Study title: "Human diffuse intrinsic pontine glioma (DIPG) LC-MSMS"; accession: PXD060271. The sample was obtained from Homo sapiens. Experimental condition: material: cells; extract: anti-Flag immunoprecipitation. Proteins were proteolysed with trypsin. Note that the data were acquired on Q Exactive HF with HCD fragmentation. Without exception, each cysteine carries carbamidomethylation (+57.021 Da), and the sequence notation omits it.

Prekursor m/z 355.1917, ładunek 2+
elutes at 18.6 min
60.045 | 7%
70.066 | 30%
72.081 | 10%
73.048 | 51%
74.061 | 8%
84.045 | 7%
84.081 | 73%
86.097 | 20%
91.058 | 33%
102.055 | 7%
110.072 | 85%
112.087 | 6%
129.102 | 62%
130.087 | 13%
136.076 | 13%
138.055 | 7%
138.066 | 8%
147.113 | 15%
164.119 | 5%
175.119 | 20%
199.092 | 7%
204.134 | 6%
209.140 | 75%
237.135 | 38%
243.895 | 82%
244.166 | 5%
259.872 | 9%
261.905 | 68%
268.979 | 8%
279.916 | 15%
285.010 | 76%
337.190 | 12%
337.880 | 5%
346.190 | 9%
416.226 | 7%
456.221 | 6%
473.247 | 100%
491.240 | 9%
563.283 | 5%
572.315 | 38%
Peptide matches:
1. HVGPSGR, probability 0.98
Modified residues: none; Calculated mass: 708.3667 Da; Mass error: +3.0 ppm; Bond coverage: 4 of 6; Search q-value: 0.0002; Protein's organism: Homo sapiens; Neutral mass: 708.369 Da; Stretches of unproven order: P4-G6
Interpreted peaks:
- 60.045: S immonium
- 70.066: P immonium
- 72.081: V immonium
- 110.072: H immonium
- 112.087: R-NH3 immonium
- 175.119: y1
- 209.140: a2
- 237.135: b2
- 346.190: precursor-H2O++
- 416.226: y4
- 456.221: y5-NH3
- 473.247: y5
- 572.315: y6